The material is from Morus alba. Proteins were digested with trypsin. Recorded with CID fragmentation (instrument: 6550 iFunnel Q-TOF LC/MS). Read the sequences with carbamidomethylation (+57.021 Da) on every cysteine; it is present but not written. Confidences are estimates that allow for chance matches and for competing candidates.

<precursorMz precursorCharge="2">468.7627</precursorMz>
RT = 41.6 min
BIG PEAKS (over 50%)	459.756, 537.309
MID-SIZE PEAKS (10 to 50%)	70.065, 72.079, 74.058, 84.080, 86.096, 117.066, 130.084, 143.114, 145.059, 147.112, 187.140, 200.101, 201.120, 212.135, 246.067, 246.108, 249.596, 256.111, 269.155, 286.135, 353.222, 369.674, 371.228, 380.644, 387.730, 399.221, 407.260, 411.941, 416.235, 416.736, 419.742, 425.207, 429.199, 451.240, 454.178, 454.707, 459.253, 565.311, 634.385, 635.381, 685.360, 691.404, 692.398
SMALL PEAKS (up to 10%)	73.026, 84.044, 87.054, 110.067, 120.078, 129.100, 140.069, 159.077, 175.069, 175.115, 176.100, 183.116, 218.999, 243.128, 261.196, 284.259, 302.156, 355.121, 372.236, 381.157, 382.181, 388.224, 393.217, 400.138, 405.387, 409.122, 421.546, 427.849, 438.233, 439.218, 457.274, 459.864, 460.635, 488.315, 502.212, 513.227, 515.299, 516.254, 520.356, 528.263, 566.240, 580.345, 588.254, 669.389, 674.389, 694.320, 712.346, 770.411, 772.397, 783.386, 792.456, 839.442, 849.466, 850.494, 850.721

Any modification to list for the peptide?
No modifications to list.

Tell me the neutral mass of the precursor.
It comes to 935.511 Da, via (m/z − 1.00728) × 2.

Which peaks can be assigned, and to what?
  147.11 y1
  407.26 y3
  520.36 y4
  634.39 y5
  691.40 y6
  792.46 y7
  849.47 y8
  145.06 b2
  246.11 b3
  129.10 y1-H2O
  130.08 y1-NH3
  674.39 y6-NH3
  387.73 y7-H2O^2+
  388.22 y7-NH3^2+
  416.24 y8-H2O^2+
  416.74 y8-NH3^2+
  400.14 b5-NH3
  513.23 b6-NH3
  772.40 b8-H2O
  117.07 a2
  459.76 prec-H2O^2+
  74.06 Imm-T
  84.08 Imm-K-NH3
  86.10 Imm-L/I
  87.05 Imm-N
  120.08 Imm-F

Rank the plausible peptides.
1) SGTGNIFIK | 99%

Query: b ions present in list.
b2 and b3.

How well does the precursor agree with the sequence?
The calculated m/z is 468.7611, so the error is +3.4 ppm.

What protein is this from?
Polyadenylate-binding protein (L484_002253, W9SEC5, Morus notabilis), residues 113 to 121.